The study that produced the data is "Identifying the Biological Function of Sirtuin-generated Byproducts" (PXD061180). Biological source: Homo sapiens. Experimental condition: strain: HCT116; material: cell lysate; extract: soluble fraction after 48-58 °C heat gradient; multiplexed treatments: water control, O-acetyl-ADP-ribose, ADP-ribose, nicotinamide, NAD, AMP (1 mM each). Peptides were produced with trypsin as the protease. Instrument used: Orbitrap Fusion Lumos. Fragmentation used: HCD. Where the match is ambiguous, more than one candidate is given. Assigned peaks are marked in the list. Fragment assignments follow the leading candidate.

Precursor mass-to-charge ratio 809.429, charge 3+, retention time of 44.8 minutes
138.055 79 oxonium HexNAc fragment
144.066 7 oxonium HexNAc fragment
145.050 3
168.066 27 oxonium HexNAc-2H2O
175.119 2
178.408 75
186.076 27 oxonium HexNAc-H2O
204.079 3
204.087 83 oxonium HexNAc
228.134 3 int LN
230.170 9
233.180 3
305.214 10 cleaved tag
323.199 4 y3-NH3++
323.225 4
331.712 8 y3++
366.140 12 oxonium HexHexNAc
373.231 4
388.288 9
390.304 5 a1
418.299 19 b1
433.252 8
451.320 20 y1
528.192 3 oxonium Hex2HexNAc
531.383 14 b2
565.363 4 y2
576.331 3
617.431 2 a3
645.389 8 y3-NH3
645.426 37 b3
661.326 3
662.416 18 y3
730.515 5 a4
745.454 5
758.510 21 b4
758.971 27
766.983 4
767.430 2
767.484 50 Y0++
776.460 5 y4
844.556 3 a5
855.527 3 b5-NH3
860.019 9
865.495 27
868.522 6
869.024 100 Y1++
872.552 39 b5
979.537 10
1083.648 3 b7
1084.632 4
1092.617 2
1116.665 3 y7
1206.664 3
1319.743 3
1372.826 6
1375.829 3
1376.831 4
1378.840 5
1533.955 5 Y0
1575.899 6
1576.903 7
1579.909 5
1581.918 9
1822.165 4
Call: [+304.2071]-LLNINPN[+892.3172]K[+304.2071]
Assignment confidence: good, 90%
Modifications: a TMTpro tag on the N-terminus, an N-glycan of composition HexNAc2Hex3 on N7 and a TMTpro tag on K8; Elemental formula: C91[13C]14H178N16[15N]4O43; Calculated monoisotopic mass: 2425.2708 Da; Cleavages seen: 7 of 7; Protein: Lysosome-associated membrane glycoprotein 1 (LAMP1, P11279); Location: 255-262; Species: Homo sapiens; Precursor neutral mass: 2425.265 Da